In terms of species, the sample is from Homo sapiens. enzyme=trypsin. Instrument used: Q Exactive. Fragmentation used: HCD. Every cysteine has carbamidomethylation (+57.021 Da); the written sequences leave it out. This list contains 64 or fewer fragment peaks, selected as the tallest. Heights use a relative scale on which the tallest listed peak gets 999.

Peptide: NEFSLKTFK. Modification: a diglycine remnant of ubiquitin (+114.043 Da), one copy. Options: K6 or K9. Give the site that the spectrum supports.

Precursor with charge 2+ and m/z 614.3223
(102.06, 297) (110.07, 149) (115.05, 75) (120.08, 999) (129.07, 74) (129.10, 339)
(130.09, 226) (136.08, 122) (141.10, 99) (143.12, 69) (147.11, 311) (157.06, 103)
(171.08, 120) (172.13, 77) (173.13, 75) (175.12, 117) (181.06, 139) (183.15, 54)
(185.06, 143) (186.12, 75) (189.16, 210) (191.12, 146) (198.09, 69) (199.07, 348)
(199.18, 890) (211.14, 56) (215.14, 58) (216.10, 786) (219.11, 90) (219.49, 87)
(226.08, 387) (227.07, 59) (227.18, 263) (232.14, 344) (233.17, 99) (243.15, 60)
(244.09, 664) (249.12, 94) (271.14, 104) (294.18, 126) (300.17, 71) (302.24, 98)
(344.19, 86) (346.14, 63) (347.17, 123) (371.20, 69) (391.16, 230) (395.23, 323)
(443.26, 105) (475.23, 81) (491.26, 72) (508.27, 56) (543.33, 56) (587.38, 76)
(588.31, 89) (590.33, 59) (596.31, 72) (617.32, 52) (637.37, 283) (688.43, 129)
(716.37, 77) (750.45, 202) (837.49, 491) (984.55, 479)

ion(s): y1 at 147.11, y2 at 294.18 and y3 at 395.23 | fits: K6 | does not fit: K9. The location is K6: NEFSLK(gg)TFK.

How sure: confident
Fragment ions: 102.06 -> E immonium, 120.08 -> F immonium, 129.10 -> y1-18, 130.09 -> y1-17, 147.11 -> y1, 216.10 -> a2, 226.08 -> b2-18, 227.07 -> b2-17, 244.09 -> b2, 249.12 -> TF internal, 294.18 -> y2, 344.19 -> K(gg)T internal, 391.16 -> b3, 395.23 -> y3, 443.26 -> SLK(gg) internal, 491.26 -> K(gg)TF internal, 590.33 -> FSLK(gg) internal, 637.37 -> y4, 750.45 -> y5, 837.49 -> y6, 984.55 -> y7